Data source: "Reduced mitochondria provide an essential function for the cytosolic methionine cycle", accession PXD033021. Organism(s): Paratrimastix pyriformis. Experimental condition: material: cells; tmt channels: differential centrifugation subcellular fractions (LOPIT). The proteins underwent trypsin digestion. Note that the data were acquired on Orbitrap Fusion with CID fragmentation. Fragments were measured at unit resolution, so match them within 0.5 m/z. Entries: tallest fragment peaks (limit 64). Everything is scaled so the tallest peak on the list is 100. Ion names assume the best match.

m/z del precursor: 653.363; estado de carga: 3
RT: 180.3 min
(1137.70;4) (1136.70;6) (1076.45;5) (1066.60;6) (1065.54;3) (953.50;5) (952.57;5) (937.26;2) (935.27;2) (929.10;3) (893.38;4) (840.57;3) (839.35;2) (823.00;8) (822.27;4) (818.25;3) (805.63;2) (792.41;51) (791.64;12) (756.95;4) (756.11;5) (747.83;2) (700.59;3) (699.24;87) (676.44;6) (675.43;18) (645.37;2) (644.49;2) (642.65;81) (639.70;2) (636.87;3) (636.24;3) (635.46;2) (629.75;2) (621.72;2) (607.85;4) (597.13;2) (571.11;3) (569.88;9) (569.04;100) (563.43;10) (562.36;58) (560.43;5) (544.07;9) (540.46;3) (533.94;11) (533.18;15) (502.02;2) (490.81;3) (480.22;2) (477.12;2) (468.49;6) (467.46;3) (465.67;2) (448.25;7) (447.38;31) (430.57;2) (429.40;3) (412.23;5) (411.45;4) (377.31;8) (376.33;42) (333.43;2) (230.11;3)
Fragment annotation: 376.33 y1+ +K(+229.16) | 447.38 y2+ +A | 562.36 y3+ +D | 675.43 y4+ +L | 839.35 b5+ | 952.57 b6+ +L | 1065.54 b7+ +L | 533.18 b7++ | 1136.70 b8+ +A | 569.04 b8++ | 642.65 b9++ +F | 699.24 b10++ +L | 429.40 y2-H2O+ | 377.31 y1+ isotope | 448.25 y2+ isotope | 563.43 y3+ isotope | 676.44 y4+ isotope | 1137.70 b8+ isotope
Putative peptide: (+229.16)-DFEMSLLAFLDAK(+229.16) [almost certain, 99%]
Mods: a TMT 6/10/11-plex tag on the N-terminus and a TMT 6/10/11-plex tag on K13
Intensity explained: 68%
Backbone bonds with an ion: 8 of 12
Precursor neutral mass: 1957.067 Da